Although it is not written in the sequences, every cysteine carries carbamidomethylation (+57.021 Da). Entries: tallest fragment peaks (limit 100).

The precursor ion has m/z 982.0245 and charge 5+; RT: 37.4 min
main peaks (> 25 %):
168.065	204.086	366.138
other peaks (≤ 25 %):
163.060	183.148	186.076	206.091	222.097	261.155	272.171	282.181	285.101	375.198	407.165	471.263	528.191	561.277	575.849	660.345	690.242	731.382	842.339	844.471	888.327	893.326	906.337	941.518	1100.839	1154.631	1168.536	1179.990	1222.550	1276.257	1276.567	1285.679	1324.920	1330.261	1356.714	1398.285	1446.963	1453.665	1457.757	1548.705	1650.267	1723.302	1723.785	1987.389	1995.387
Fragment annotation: HexNAc-2H2O oxonium at 168.065, HexNAc-H2O oxonium at 186.076, HexNAc oxonium at 204.086, y3 at 261.155, int(PIA) at 282.181, b2 at 285.101, HexHexNAc oxonium at 366.138, y4 at 375.198, y9^2+ at 471.263, Hex2HexNAc oxonium at 528.191, y5 at 561.277, y6 at 660.345, y7 at 731.382, b7-CH4SO at 842.339, y8 at 844.471, b7-H2O at 888.327, b7 at 906.337, y9 at 941.518, y11 at 1154.631, y12 at 1285.679, Y5^3+ at 1330.261, y13 at 1356.714, y14 at 1457.757, Y0^2+ at 1548.705, Y1^2+ at 1650.267
Proposed peptides: {"M[Oxidation]HYDQSQPPYYN[Glycan:HexNAc5Hex4Fuc1]VTAMNVPIAVWNGGK": "90%"}
Modifications: oxidation on M1 and an N-glycan of composition HexNAc5Hex4Fuc1 on N12
Theoretical neutral mass: 4905.0930 Da
Error: -1.4 ppm
Observed mass: 4905.086 Da
Stretches of unproven order: M1-H2, Y3-Q7, P8-V13, N17-V18, G25-K27

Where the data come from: The protease used was trypsin. The data were collected using HCD fragmentation.